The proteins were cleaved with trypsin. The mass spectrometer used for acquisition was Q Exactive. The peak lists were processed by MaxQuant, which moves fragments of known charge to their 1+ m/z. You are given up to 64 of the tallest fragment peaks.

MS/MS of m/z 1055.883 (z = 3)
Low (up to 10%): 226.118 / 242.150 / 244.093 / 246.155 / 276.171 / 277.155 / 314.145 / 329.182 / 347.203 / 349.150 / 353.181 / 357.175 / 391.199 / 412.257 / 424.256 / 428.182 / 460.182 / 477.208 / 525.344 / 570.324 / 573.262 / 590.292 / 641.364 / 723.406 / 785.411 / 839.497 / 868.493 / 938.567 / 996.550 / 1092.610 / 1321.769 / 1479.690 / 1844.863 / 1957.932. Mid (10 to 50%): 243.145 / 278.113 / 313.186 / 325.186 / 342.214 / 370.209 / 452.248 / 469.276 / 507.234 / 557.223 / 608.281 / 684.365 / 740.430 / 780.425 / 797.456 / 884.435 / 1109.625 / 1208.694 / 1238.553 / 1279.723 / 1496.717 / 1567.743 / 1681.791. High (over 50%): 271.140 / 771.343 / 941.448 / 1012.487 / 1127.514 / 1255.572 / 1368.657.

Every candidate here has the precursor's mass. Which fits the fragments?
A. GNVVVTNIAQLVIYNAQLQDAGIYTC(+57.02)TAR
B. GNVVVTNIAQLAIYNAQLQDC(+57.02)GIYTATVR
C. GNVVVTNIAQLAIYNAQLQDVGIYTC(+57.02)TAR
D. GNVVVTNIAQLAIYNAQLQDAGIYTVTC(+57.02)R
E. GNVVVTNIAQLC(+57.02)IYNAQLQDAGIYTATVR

Option: A; peptide: GNVVVTNIAQLVIYNAQLQDAGIYTC(+57.02)TAR.

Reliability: almost certain
Interpreted peaks:
mz,ion
246.155,y_2
347.203,y_3
507.234,y_4
608.281,y_5
771.343,y_6
884.435,y_7
941.448,y_8
1012.487,y_9
1127.514,y_10
1255.572,y_11
1368.657,y_12
1496.717,y_13
1567.743,y_14
1681.791,y_15
1844.863,y_16
1957.932,y_17
271.140,b_3
370.209,b_4
469.276,b_5
570.324,b_6
684.365,b_7
797.456,b_8
868.493,b_9
996.550,b_10
1109.625,b_11
1208.694,b_12
1321.769,b_13
1238.553,y_11-17
1479.690,y_13-17
353.181,b_4-17
452.248,b_5-17
780.425,b_8-17
1092.610,b_11-17
243.145,a_3
342.214,a_4
242.150,internal QL
244.093,internal QD
277.155,internal IY
278.113,internal YN
313.186,internal NVV
314.145,internal NAQ
329.182,internal TNI
349.150,internal YNA
357.175,internal LQD
391.199,internal IYN
412.257,internal NVVV
477.208,internal YNAQ